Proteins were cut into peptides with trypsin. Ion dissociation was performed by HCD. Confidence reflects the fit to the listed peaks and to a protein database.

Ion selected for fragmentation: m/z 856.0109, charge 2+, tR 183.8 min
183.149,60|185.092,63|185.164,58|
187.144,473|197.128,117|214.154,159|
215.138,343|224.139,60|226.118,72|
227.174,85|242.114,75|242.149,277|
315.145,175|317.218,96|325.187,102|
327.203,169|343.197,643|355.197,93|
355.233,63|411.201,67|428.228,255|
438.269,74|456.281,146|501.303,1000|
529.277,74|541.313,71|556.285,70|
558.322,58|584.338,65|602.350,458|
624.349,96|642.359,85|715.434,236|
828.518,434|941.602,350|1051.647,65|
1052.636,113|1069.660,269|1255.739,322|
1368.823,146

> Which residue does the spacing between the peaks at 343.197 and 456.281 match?
Spacing 113.084 -> leucine or isoleucine (L/I), residue mass 113.084.

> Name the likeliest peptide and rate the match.
TIQLWQILLTPSGIK
Estimated confidence: confident
Runners-up: n/a

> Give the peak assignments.
internal-PS (185.092); a2 (187.144); b2-H2O (197.128); internal-IQ-CO (214.154); b2 (215.138); internal-IL (227.174); internal-PSG (242.114); internal-IQ (242.149); internal-WQ (315.145); y3 (317.218); b3-H2O (325.187); b3 (343.197); internal-PSGI (355.197); internal-IQL (355.233); internal-QLW (428.228); b4-H2O (438.269); b4 (456.281); y5 (501.303); internal-IQLW (541.313); internal-QLWQ (556.285); y6-H2O (584.338); y6 (602.350); b5-H2O (624.349); b5 (642.359); y7 (715.434); y8 (828.518); y9 (941.602); y10-H2O (1051.647); y10-NH3 (1052.636); y10 (1069.660); y11 (1255.739); y12 (1368.823)

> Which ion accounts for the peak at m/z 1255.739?
The peak at m/z 1255.739 belongs to y11, i.e. the last 11 residues (WQILLTPSGIK), charge 1+.

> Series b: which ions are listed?
b2, b3, b4 and b5.

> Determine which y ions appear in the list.
y3, y5, y6, y7, y8, y9, y10, y11 and y12.